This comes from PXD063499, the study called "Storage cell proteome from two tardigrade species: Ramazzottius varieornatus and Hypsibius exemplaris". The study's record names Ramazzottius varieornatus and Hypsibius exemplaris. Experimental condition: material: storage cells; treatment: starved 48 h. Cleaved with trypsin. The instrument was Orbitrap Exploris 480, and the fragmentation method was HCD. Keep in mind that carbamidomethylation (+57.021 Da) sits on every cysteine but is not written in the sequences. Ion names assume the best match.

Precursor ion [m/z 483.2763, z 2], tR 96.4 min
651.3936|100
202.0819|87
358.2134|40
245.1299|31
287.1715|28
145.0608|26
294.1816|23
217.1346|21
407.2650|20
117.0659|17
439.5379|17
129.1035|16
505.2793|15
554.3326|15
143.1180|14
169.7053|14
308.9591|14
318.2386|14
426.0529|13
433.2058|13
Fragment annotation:
117.0659 → a2
129.1035 → y1-H2O
145.0608 → b2
202.0819 → b3
217.1346 → PF-CO internal
245.1299 → PF internal
294.1816 → y2
358.2134 → LPF internal
407.2650 → y3
505.2793 → PFLF internal
554.3326 → y4
651.3936 → y5
ID: SGGLPFLFK
ID confidence: 99%
Modifications: none
Calculated monoisotopic mass: 964.5382 Da
Share of listed intensity explained: 76%
Cleavages seen: 6 of 8
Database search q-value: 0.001
Neutral mass: 964.538 Da
Order not shown by the fragments: S1-G2, F8-K9